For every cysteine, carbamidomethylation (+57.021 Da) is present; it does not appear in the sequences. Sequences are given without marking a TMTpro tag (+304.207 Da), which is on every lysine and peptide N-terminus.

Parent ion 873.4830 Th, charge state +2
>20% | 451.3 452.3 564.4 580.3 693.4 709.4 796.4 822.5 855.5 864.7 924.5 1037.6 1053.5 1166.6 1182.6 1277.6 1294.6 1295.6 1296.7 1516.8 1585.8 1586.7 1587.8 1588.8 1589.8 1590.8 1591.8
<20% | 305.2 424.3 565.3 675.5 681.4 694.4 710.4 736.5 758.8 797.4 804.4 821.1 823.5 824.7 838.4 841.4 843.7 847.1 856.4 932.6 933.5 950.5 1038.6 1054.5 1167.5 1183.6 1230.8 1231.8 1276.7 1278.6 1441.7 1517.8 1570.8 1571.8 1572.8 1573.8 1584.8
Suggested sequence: FQESQEEIK
Certainty: near certain
Molecular formula: C65[13C]14H126N14[15N]4O25
Matched intensity: 59%
Taxon: Homo sapiens
Neutral mass: 1744.951 Da
Peak annotations: y1 (451.3), y2 (564.4), y3 (693.4), y4 (822.5), y5 (950.5), y6 (1037.6), y7 (1166.6), y8 (1294.6), b2 (580.3), b3 (709.4), b4 (796.4), b5 (924.5), b6 (1053.5), b7 (1182.6), b8 (1295.6), y3-H2O (675.5), y4-H2O (804.4), y5-H2O (932.6), y5-NH3 (933.5), y8-H2O (1276.7), a1 (424.3), a3 (681.4), b8-H2O or y8-NH3 (1277.6), precursor-H2O 2+ (864.7), y2 13C (565.3), y3 13C (694.4), b3 13C (710.4), b4 13C (797.4), y4 13C (823.5), y6 13C (1038.6), b6 13C (1054.5), y7 13C (1167.5), b7 13C (1183.6), b8 13C (1296.7)

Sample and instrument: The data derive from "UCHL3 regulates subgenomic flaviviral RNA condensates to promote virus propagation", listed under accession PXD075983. Organism: Homo sapiens. Biotin-labelled proteins captured on streptavidin magnetic beads, eluted by boiling, digested, TMT labelled, peptides fractionated; LC-MS/MS on Q Exactive Orbitrap. Sample details: strain: HEK293; material: streptavidin pulldown of cell lysate; extract: biotinylated proteins (BASU proximity labelling, streptavidin enrichment); mixed conditions: ZIKV sfRNA-BoxB or control RNA motif, Zika virus or mock infection. Digest: trypsin. The mass spectrometer used was Q Exactive HF, with CID as the fragmentation method. Fragment m/z values are accurate only to about 0.5.